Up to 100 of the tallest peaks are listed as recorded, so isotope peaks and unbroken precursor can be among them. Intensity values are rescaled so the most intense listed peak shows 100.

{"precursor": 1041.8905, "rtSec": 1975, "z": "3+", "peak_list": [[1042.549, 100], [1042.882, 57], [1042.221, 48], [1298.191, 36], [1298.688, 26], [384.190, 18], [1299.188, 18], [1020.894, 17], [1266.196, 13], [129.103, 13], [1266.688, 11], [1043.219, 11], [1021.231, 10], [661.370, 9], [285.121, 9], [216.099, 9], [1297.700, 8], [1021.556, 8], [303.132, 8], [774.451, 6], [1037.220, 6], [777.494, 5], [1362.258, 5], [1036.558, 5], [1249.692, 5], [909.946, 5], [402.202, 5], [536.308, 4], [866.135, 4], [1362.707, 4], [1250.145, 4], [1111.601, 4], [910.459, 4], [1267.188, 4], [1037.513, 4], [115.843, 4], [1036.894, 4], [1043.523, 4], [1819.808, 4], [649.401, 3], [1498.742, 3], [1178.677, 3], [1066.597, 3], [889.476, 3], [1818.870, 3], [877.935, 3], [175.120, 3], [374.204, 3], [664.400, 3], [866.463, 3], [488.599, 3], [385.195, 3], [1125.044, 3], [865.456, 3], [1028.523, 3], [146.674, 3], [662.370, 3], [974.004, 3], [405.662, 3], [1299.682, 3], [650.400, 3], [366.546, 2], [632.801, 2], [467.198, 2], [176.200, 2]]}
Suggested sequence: SQSVKPPELVIKPVQNDM(ox)EVDIPEFLR (strong, 90%)
PTMs: oxidation on M18 | Elemental formula: C139H227N35O44S | Share of listed intensity explained: 16% | Backbone bonds with an ion: 9 of 26 | Precursor neutral mass: 3122.650 Da
Peaks accounted for: [(384.190, "b_4-18"), (661.370, "y_5"), (285.121, "b_3-18"), (216.099, "b_2"), (1297.700, "y_22^2"), (303.132, "b_3"), (774.451, "y_6"), (402.202, "b_4"), (536.308, "internal PPELV"), (1178.677, "b_11"), (889.476, "y_7"), (175.120, "y_1"), (374.204, "a_4"), (385.195, "b_4-18 M+1"), (662.370, "y_5 M+1")]

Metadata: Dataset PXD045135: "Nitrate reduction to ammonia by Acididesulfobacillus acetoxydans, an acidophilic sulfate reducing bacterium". The specimen is from Acididesulfobacillus acetoxydans. Conditions of this sample: strain: DSM 29876; material: cells; medium: anoxic basal medium with glycerol and yeast extract; time: mid-exponential phase; treatment: nitrate as electron acceptor (20 mM nitrate). The proteins were cleaved with trypsin. Instrument: Orbitrap Exploris 480; fragmentation: HCD.